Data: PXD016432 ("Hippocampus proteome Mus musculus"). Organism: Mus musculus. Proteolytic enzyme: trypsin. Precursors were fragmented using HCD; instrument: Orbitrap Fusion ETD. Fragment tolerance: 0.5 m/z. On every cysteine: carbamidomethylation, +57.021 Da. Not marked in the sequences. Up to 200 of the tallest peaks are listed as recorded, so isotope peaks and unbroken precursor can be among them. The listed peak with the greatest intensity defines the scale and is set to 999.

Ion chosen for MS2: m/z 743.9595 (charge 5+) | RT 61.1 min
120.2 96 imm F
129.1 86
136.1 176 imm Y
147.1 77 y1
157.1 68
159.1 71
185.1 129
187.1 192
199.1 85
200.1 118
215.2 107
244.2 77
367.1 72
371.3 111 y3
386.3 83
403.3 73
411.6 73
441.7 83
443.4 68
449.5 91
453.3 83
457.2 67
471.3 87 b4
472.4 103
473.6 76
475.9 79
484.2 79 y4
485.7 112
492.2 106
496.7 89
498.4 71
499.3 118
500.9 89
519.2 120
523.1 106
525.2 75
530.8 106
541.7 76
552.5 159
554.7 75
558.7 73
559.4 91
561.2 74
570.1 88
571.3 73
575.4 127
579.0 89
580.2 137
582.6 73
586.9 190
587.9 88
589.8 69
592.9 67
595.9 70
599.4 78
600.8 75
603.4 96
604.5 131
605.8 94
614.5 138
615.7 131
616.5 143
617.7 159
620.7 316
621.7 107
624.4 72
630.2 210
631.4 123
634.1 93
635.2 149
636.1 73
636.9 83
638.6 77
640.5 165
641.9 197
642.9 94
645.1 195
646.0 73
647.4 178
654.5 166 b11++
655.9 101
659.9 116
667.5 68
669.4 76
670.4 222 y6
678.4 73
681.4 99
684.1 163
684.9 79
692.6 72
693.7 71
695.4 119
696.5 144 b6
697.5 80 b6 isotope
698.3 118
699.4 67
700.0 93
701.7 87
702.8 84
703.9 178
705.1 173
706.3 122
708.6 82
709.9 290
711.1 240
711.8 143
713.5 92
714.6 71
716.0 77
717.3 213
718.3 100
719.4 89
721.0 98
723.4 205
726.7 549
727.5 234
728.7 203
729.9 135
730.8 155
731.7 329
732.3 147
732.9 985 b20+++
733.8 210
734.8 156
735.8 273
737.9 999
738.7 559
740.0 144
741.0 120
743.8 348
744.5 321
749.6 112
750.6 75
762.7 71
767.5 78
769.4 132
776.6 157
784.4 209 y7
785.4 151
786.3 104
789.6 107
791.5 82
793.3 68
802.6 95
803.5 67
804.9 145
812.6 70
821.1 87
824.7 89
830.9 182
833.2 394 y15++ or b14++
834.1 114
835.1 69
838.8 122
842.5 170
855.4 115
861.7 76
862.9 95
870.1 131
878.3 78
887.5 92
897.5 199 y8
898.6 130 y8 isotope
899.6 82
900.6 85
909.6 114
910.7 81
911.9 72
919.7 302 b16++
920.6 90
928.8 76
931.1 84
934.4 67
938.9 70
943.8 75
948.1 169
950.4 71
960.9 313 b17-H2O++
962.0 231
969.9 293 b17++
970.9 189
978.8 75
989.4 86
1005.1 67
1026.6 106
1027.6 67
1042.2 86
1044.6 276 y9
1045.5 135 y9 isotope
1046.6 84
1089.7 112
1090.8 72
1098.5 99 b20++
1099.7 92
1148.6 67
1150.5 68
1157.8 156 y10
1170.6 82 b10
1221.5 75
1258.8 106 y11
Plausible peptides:
1) VFSHPQDCAQHLMNGDTLSGVYTIFLNGELSHK (very high, 99%)
Modifications: only the fixed ones
Precursor mass error: +1.4 ppm
Matched intensity: 18%
Bonds covered: 16 of 32
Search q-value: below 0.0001
Organism: Mus musculus